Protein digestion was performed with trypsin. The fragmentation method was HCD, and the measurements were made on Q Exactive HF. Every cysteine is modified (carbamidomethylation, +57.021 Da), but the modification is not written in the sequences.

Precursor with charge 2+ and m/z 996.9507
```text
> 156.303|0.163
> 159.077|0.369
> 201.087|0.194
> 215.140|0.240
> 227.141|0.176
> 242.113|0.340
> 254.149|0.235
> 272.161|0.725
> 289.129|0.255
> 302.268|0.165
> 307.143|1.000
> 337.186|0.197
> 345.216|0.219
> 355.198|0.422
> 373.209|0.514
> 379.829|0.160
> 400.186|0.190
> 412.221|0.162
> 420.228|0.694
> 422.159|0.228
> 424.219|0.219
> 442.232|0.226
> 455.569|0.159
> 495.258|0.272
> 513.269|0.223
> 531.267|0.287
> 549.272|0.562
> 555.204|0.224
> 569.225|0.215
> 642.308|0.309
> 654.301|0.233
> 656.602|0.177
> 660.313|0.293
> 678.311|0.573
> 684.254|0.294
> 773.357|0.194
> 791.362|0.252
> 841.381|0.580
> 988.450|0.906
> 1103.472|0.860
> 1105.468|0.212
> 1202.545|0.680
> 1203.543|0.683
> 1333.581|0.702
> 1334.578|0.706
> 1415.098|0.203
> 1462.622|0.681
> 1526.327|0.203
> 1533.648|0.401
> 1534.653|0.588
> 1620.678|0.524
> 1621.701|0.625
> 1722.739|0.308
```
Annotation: y2 at 307.14 | y3 at 420.23 | y4 at 549.27 | y5 at 678.31 | y6 at 841.38 | y7 at 988.45 | y8 at 1103.47 | y9 at 1202.55 | y10 at 1333.58 | y11 at 1462.62 | y12 at 1533.65 | y13 at 1620.68 | b2 at 159.08 | b3 at 272.16 | b4 at 373.21 | b7 at 660.31 | b8 at 791.36 | b3-H2O at 254.15 | b4-H2O at 355.20 | b5-H2O at 442.23 | b6-H2O at 513.27 | b7-H2O at 642.31 | b8-H2O at 773.36 | a4 at 345.22 | int. AE at 201.09 | int. LT at 215.14 | int. YEE at 422.16 | int. FYEE at 569.23 | y9+i at 1203.54 | y10+i at 1334.58 | y12+i at 1534.65
Sequence: TGLTSAEMVDFYEELCK
Posterior probability: 0.99
Chemical formula: C86H133N19O31S2; Calculated mass: 1991.8856 Da; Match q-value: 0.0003; Observed mass: 1991.887 Da